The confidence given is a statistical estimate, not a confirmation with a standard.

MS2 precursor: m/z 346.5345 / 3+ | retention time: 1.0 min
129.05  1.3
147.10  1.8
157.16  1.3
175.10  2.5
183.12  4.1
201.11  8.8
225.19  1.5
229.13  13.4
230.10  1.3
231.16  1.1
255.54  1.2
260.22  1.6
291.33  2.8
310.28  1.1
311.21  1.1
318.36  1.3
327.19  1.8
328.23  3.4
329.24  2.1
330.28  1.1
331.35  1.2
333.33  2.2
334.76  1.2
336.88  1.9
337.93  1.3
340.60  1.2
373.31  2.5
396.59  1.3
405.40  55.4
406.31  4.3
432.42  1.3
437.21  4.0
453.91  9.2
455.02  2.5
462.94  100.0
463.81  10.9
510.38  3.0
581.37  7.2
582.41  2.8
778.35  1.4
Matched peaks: y3 +LLK at 373.31, y4 +H at 510.38, y5 +A at 581.37, y5²⁺ at 291.33, y7²⁺ +DI at 405.40, y8²⁺ +N(+0.98) at 462.94, b2 +LN(+0.98) at 229.13, b6²⁺ at 333.33, y8-H2O²⁺ at 453.91, b8-H2O²⁺ at 437.21, a2 at 201.11, y5 isotope at 582.41
Shortlist:
1. LN(+0.98)DIAHLLK | near certain
Molecular formula: C47H80N12O14; Monoisotopic mass: 1036.5917 Da; Bond coverage: 5 of 8

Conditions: The peptides result from digestion with trypsin. Data were collected on LTQ Orbitrap Velos. MS2 resolution: low (0.5 m/z tolerance).